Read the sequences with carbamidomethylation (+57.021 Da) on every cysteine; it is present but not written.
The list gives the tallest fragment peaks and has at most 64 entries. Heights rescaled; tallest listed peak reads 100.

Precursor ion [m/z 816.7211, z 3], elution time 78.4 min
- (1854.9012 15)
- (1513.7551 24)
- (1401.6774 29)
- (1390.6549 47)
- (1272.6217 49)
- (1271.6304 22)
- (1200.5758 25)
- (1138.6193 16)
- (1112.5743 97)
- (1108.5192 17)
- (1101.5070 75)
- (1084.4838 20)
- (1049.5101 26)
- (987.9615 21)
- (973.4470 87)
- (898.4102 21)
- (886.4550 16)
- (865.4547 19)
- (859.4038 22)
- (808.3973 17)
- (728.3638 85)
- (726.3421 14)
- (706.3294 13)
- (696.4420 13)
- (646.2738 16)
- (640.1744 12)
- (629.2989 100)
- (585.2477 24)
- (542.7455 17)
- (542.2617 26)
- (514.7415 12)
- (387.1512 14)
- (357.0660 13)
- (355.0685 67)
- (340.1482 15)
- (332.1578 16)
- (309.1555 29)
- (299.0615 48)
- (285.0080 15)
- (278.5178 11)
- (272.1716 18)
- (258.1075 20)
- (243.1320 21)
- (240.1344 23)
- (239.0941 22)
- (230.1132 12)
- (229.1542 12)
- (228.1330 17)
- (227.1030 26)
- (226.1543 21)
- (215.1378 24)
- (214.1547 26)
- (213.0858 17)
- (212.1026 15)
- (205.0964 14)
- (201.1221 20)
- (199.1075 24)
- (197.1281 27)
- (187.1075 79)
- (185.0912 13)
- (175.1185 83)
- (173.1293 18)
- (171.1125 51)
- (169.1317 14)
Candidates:
1) SVYPTQEELEAVQNMVSHTER with an M+1 precursor (0.90)
Elemental formula: C103H163N29O38S
Neutral mass: 2447.141 Da (M+1 peak)
Residues whose order the peaks leave open: S1-V2, P4-E8, L9-E10, H18-E20
Matched peaks:
629.2989: y5
973.4470: y8
728.3638: y6
175.1185: y1
187.1075: b2
1101.5070: y9
1049.5101: y18(2+)
542.2617: y4
1200.5758: y10
585.2477: int. PTQEE
1513.7551: y13
1271.6304: y11
859.4038: y7
1084.4838: y9-17
542.7455: y9-17(2+)
332.1578: b3-18
387.1512: int. QEE

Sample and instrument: In terms of species, the sample is from Homo sapiens. Note that fragmentation was by HCD.